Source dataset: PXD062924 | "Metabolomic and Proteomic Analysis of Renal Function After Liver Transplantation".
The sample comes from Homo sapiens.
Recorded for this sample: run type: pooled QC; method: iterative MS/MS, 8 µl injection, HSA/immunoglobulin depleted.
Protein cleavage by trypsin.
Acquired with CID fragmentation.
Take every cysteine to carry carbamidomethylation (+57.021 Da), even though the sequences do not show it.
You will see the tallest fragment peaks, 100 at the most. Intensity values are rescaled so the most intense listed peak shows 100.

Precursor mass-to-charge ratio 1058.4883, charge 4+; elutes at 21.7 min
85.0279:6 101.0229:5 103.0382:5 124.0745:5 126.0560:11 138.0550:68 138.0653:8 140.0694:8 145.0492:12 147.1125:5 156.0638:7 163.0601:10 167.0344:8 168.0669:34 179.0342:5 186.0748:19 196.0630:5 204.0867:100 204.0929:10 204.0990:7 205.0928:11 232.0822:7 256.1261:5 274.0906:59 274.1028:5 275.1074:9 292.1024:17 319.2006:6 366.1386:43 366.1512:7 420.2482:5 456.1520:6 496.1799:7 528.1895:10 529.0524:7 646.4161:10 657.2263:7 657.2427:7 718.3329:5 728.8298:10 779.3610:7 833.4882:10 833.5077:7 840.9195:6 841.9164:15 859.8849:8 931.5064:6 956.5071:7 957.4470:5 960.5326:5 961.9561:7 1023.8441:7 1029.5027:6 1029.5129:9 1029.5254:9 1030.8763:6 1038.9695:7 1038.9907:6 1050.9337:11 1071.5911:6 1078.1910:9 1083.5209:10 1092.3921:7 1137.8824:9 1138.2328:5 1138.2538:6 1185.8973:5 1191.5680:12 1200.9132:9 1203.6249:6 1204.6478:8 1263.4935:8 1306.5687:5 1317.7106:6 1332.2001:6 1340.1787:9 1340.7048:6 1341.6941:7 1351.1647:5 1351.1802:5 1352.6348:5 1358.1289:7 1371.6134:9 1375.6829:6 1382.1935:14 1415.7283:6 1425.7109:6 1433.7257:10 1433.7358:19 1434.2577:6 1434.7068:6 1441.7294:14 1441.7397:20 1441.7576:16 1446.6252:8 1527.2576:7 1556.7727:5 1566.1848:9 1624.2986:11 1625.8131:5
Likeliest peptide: MVSHHNLTTGATLINEQWLLTTAK carrying about 1550 Da of N-glycan of unsettled composition, taking the precursor as the M+2 isotope peak (0.90)
Measured neutral mass: 4229.924 Da
Marked peaks: 204.0867 is oxonium HexNAc | 138.0550 is oxonium HexNAc fragment | 366.1386 is oxonium HexHexNAc | 168.0669 is oxonium HexNAc-2H2O | 1441.7397 is Y1^2 | 186.0748 is oxonium HexNAc-H2O | 1624.2986 is Y3^2 | 528.1895 is oxonium Hex2HexNAc | 646.4161 is y6 | 1340.1787 is Y0^2 | 1203.6249 is y10 | 319.2006 is y3 | 1071.5911 is y9-H2O | 147.1125 is y1 | 960.5326 is y8 | 420.2482 is y4